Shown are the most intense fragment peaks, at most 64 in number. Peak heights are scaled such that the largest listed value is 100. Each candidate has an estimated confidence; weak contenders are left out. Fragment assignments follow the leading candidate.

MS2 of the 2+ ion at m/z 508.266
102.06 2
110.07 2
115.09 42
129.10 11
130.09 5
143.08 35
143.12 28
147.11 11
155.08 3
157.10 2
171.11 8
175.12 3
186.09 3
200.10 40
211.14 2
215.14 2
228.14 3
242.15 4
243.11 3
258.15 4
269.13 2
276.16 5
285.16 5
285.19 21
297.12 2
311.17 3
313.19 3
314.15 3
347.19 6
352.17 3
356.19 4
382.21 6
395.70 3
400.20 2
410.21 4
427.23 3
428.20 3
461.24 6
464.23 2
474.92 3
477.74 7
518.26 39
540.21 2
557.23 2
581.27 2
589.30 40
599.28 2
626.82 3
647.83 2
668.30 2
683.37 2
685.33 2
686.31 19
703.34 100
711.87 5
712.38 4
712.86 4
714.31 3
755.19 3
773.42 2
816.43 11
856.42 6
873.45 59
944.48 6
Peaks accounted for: 147.11 y1 +K, 276.16 y2 +E, 347.19 y3 +A, 461.24 y4 +N, 518.26 y5 +G, 589.30 y6 +A, 703.34 y7 +N, 352.17 y7²⁺, 816.43 y8 +L, 873.45 y9 +G, 944.48 y10 +A, 143.08 b2 +AA, 200.10 b3 +G, 313.19 b4 +L, 427.23 b5 +N, 129.10 y1-H2O, 130.09 y1-NH3, 258.15 y2-H2O, 685.33 y7-H2O, 686.31 y7-NH3, 400.20 y8-NH3²⁺, 856.42 y9-NH3, 464.23 y10-NH3²⁺, 410.21 b5-NH3, 115.09 a2, 285.19 a4, 143.12 GL-CO internal, 171.11 GL internal, 186.09 NA internal, 228.14 LN internal, 242.15 AGL internal, 243.11 NAG internal, 285.16 GLN internal, 314.15 AGNA internal, 356.19 AGLN internal, 102.06 Imm-E
Best candidate: AAGLNAGNAEK
Match confidence: very strong, 99%
Elemental formula: C41H70N14O16
Explained intensity: 87%
Bond coverage: 10 of 10
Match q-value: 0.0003
Specificity: one end was not made by the enzyme

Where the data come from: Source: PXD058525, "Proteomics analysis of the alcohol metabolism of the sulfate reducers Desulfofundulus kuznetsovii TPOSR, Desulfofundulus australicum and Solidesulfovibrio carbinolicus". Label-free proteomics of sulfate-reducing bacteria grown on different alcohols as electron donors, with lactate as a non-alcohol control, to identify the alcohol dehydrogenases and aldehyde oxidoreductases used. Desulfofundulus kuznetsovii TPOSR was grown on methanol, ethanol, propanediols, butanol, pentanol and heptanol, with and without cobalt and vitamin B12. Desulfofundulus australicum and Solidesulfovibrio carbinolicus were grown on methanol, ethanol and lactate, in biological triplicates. Mid-exponential cells pelleted, sonicated, reduced (DTT), urea-denatured, acrylamide-alkylated, protein aggregation capture on magnetic beads, on-bead trypsin digestion, C8 cleanup; label-free nLC-MS/MS on Orbitrap Exploris 480. Sample details: material: cells; genotype: wild type; treatment: electron donor: methanol; dose: 20 mM; medium: sulfate basal medium with cobalt and vitamin B12; time: mid-exponential phase. Peptides were generated by digestion with trypsin. Fragmentation: HCD; instrument: Orbitrap Exploris 480.